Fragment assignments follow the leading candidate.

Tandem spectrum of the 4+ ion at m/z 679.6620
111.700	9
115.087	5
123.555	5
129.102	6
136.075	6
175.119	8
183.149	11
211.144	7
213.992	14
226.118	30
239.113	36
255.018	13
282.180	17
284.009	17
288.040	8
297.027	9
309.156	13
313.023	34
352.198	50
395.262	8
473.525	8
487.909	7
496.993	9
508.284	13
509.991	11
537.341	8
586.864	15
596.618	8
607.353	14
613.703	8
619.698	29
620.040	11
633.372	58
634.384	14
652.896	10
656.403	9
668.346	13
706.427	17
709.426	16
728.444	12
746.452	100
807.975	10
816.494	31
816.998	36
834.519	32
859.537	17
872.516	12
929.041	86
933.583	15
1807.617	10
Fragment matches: 136.075 imm. Y, 175.119 y1, 183.149 internal-LP-CO, 211.144 internal-LP, 226.118 internal-PQ, 239.113 b2, 282.180 internal-PLA, 352.198 b3, 395.262 internal-LPLA, 508.284 y4, 586.864 y10-NH3 2+, 607.353 y5, 619.698 y16 3+, 633.372 b6, 652.896 y11 2+, 706.427 y6, 709.426 y12 2+, 728.444 b7-H2O, 746.452 b7, 807.975 y14-NH3 2+, 816.494 y14 2+, 816.998 y14 2+ isotope, 834.519 y7, 859.537 b8, 929.041 y16 2+, 933.583 y8
Peptide call: THLPLALLPQTLLDQKVKVVYVAR
Confidence: confident, 99%
Modifications: none
Elemental formula: C127H215N33O32
Calculated mass: 2714.6211 Da
Bond coverage: 14 of 23
Neutral mass: 2714.619 Da

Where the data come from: The sample was taken from Homo sapiens. enzyme=trypsin. Peptide fragmentation: HCD.